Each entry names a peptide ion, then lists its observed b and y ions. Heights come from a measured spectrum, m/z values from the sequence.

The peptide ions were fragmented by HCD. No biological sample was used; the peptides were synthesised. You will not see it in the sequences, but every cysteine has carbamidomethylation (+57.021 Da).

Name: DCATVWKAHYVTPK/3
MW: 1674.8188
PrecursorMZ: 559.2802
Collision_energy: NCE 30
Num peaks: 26
147.1128 220 y1
244.1656 599 y2
276.0649 599 b2
345.2133 200 y3
347.1020 120 b3
372.7056 60 y6^2+
408.2242 40 y7^2+
444.2816 50 y4
448.1497 70 b4
466.7184 30 b8^2+
472.2716 130 y8^2+
535.2478 50 b9^2+
565.3113 529 y9^2+
607.3450 160 y5
614.8455 340 y10^2+
616.7795 30 b10^2+
665.3693 649 y11^2+
700.8879 999 y12^2+
716.8375 30 b12^2+
744.4039 130 y6
780.9032 140 y13^2+
815.4410 260 y7
932.4294 20 b8
943.5359 130 y8
1129.6152 100 y9
1228.6837 20 y10

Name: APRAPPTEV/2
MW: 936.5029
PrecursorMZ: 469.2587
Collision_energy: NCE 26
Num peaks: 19
118.0863 360 y1
169.0972 20 b2
247.1288 80 y2
247.1477 310 b5^2+
295.6741 230 b6^2+
325.1983 60 b3
346.1979 180 b7^2+
396.2354 190 b4
410.7192 589 b8^2+
433.7402 70 y8^2+
445.2293 70 y4
493.2881 150 b5
542.2820 110 y5
590.3409 20 b6
613.3192 20 y6
691.3886 999 b7
769.4203 40 y7
820.4312 999 b8
866.4730 10 y8

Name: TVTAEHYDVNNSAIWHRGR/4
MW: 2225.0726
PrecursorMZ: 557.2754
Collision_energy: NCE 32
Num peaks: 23
175.1190 24 y1
201.1234 207 b2
232.1404 12 y2
356.1935 12 y5^2+
412.7355 12 y6^2+
448.2541 24 y7^2+
491.7701 49 y8^2+
525.3004 12 y4
548.7916 61 y9^2+
575.6170 341 y14^3+
605.8130 134 y10^2+
613.6201 24 b16^3+
618.6312 85 y15^3+
642.3102 122 y16^3+
655.3472 183 y11^2+
675.9928 999 y17^3+
709.0156 49 y18^3+
711.3798 12 y5
712.8607 305 y12^2+
794.3924 451 y13^2+
862.9218 158 y14^2+
917.4000 12 b8
927.4431 85 y15^2+

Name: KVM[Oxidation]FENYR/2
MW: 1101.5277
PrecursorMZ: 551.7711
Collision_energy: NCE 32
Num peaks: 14
175.1190 263 y1
228.1707 289 b2
338.1823 105 y2
375.2061 105 b3
438.1895 131 y6^2+
452.2252 342 y3
487.7237 79 y7^2+
522.2745 26 b4
581.2678 342 y4
651.3171 26 b5
728.3362 842 y5
765.3600 53 b6
875.3716 999 y6
974.4400 526 y7

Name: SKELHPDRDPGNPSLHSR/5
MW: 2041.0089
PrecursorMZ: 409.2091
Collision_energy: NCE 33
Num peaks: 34
175.1190 380 y1
200.1086 440 y3^2+
216.1343 140 b2
256.6506 40 y4^2+
262.1510 599 y2
298.1635 100 b5^2+
300.1666 50 y5^2+
322.1702 20 y9^3+
345.1768 130 b3
348.6930 480 y6^2+
360.1807 90 b9^3+
360.5125 40 y10^3+
399.2099 999 y3
405.7145 30 y7^2+
411.5388 60 b11^3+
449.5531 320 b12^3+
450.8885 30 y12^3+
458.2609 70 b4
482.7516 120 y9^2+
483.2394 170 y13^3+
512.2939 609 y4
528.9257 60 y14^3+
539.7675 40 b9^2+
540.2651 70 y10^2+
595.3198 180 b5
599.3260 410 y5
616.8046 160 b11^2+
618.3156 60 y11^2+
673.8260 350 b12^2+
675.8291 40 y12^2+
696.3787 470 y6
724.3555 280 y13^2+
867.4431 50 y8
964.4959 30 y9

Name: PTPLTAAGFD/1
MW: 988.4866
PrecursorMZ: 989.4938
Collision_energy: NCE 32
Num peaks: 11
199.1077 819 b2
281.1132 256 y2
296.1605 333 b3
409.1718 307 y4
409.2445 692 b4
480.2089 179 y5
510.2922 397 b5
581.3293 371 b6
652.3665 269 b7
709.3879 230 b8
791.3934 999 y8

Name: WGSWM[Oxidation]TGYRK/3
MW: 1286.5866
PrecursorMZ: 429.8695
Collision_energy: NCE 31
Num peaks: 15
147.1128 140 y1
152.1106 10 y2^2+
262.1530 90 y4^2+
303.2139 130 y2
312.6768 80 y5^2+
331.1401 80 b3
386.1945 120 y6^2+
466.2773 190 y3
479.2342 140 y7^2+
522.7502 130 y8^2+
523.2987 839 y4
551.2609 310 y9^2+
624.3464 999 y5
771.3818 350 y6
957.4611 30 y7

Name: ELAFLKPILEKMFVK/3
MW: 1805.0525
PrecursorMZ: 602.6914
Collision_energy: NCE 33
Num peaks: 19
147.1128 430 y1
197.1284 500 y3^2+
243.1339 340 b2
246.1812 190 y2
314.1711 130 b3
393.2496 90 y3
461.2395 70 b4
524.2901 210 y4
552.8279 420 y9^2+
616.8754 430 y10^2+
652.3851 180 y5
673.4174 230 y11^2+
746.9517 340 y12^2+
781.4277 340 y6
782.4702 629 y13^2+
894.5117 430 y7
912.5553 70 b8
1007.5958 80 y8
1104.6486 999 y9

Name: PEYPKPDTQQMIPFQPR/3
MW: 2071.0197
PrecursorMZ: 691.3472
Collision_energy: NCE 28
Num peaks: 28
175.1190 20 y1
227.1026 220 b2
272.1717 50 y2
322.6794 150 y5^2+
379.2214 20 y6^2+
390.1660 130 b3
400.2303 20 y3
528.7535 40 b9^2+
547.2987 40 y4
592.7828 260 b10^2+
615.3137 20 b5
644.3515 999 y5
658.3030 110 b11^2+
714.8450 30 b12^2+
729.3639 30 y12^2+
757.4355 180 y6
793.4114 30 y13^2+
841.9378 80 y14^2+
888.4760 130 y7
923.4694 90 y15^2+
928.4411 20 b8
987.9907 20 y16^2+
1016.5346 80 y8
1056.4996 50 b9
1184.5582 50 b10
1315.5988 40 b11
1428.6827 20 b12
1457.7206 20 y12

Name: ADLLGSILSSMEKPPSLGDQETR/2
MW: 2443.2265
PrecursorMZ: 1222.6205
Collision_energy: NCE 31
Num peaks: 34
175.1190 40 y1
276.1666 50 y2
300.1554 100 b3
413.2395 30 b4
470.2609 30 b5
533.2678 210 y4
557.2930 100 b6
670.3770 90 b7
705.3162 80 y6
783.4611 70 b8
818.4003 20 y7
831.3936 40 y15^2+
870.4931 30 b9
887.9356 20 y16^2+
905.4323 40 y8
944.4777 50 y17^2+
957.5251 20 b10
987.9937 40 y18^2+
1002.4850 100 y9
1016.5044 50 y19^2+
1073.0464 20 y20^2+
1088.5657 20 b11
1099.5378 999 y10
1129.5885 100 y21^2+
1217.6083 30 b12
1227.6328 120 y11
1345.7031 40 b13
1356.6754 80 y12
1442.7560 20 b14
1487.7158 20 y13
1574.7479 70 y14
1661.7799 110 y15
1774.8640 70 y16
1911.9733 20 b19

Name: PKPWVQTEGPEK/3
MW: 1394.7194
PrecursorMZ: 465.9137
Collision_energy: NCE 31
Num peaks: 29
147.1128 260 y1
187.1077 10 y3^2+
215.6185 20 y4^2+
226.1550 380 b2
255.1472 100 b4^2+
276.1554 50 y2
304.6814 260 b5^2+
323.2078 10 b3
330.6636 40 y6^2+
368.7107 50 b6^2+
373.2082 250 y3
394.6929 20 y7^2+
419.2345 20 b7^2+
430.2296 979 y4
483.7558 10 b8^2+
509.2871 120 b4
512.2665 60 b9^2+
559.2722 380 y5
585.7931 150 y10^2+
608.3555 90 b5
649.8406 140 y11^2+
660.3199 999 y6
736.4141 30 b6
788.3785 290 y7
837.4617 20 b7
887.4469 100 y8
1023.5258 20 b9
1073.5262 40 y9
1170.5790 20 y10

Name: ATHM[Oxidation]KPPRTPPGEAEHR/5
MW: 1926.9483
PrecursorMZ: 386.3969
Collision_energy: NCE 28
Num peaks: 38
156.5926 260 y2^2+
173.0921 140 b2
175.1190 470 y1
256.6324 360 y4^2+
293.1443 40 b5^2+
310.1510 130 b3
312.1779 999 y2
341.6707 40 b6^2+
346.1834 40 b9^3+
349.6645 110 y6^2+
378.5343 110 b10^3+
398.1908 250 y7^2+
410.8853 20 b11^3+
416.2144 180 y11^3+
429.8924 70 b12^3+
441.2205 579 y3
446.7172 110 y8^2+
448.5653 450 y12^3+
457.1864 60 b4
468.2476 30 b8^2+
472.9066 70 b13^3+
491.2637 40 y13^3+
512.2576 749 y4
518.7715 20 b9^2+
540.2755 70 y14^3+
567.2979 30 b10^2+
575.2916 30 y10^2+
585.2814 60 b5
623.8180 500 y11^2+
641.3002 180 y5
644.3350 140 b12^2+
672.3444 400 y12^2+
698.3217 390 y6
708.8563 90 b13^2+
736.3918 30 y13^2+
744.3748 30 b14^2+
795.3744 120 y7
892.4272 20 y8

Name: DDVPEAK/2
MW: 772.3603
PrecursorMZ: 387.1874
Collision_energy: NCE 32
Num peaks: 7
147.1128 190 y1
218.1499 619 y2
222.6263 40 y4^2+
231.0612 430 b2
347.1925 130 y3
444.2453 999 y4
543.3137 190 y5

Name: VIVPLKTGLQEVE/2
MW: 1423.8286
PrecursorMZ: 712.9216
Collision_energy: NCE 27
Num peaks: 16
148.0604 70 y1
213.1598 999 b2
247.1288 120 y2
312.2282 270 b3
376.1714 20 y3
504.2300 10 y4
557.3112 380 y10^2+
589.8608 50 b11^2+
606.8453 130 y11^2+
775.3832 10 y7
903.4782 30 y8
1016.5623 20 y9
1049.6718 10 b10
1113.6150 450 y10
1178.7144 50 b11
1212.6835 80 y11